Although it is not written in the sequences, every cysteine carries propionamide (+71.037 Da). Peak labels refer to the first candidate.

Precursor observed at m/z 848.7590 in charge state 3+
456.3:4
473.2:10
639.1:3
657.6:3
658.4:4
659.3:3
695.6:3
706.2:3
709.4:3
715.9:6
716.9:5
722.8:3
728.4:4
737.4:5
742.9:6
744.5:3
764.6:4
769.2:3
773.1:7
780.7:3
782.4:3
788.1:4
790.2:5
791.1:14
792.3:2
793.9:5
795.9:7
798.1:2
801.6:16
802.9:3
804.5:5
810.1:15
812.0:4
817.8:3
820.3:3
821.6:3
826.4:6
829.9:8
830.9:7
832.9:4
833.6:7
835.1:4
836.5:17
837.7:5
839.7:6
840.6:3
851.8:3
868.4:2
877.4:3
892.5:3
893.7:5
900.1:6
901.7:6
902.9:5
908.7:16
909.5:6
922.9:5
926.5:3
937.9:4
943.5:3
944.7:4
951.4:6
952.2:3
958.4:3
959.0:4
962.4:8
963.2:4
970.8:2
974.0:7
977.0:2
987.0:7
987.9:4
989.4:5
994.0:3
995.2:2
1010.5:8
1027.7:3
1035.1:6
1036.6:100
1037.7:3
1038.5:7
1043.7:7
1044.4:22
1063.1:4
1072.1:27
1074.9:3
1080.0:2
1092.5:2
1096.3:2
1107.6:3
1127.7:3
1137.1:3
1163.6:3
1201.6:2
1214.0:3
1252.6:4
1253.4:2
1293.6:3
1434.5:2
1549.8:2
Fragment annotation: 908.7 -> y15++, 1036.6 -> y18++ +PSA, 1072.1 -> y19++ +A, 801.6 -> y21+++ +MQ, 473.2 -> b5, 728.4 -> b8 +PSA, 1252.6 -> b13, 1253.4 -> b13 isotope
Potential peptides:
1. AAMQAPSAGNQQPWEFIVVEDKK [high, 90%]
Chemical formula: C113H174N30O35S
Precursor error: +2.9 ppm
Matched intensity: 30%
Bond coverage: 5 of 22
Protein: Nitroreductase family protein (CPZ25_002615, A0A4P9C4L3)
Protein's organism: Eubacterium maltosivorans
Neutral mass: 2543.255 Da

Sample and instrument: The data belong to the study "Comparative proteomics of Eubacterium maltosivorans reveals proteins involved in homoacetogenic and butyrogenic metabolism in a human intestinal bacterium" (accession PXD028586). Source species: Eubacterium maltosivorans. Enzyme used for proteolysis: trypsin. MS instrument: LTQ Orbitrap | fragmentation: CID. Expect fragment mass errors of up to 0.5 m/z.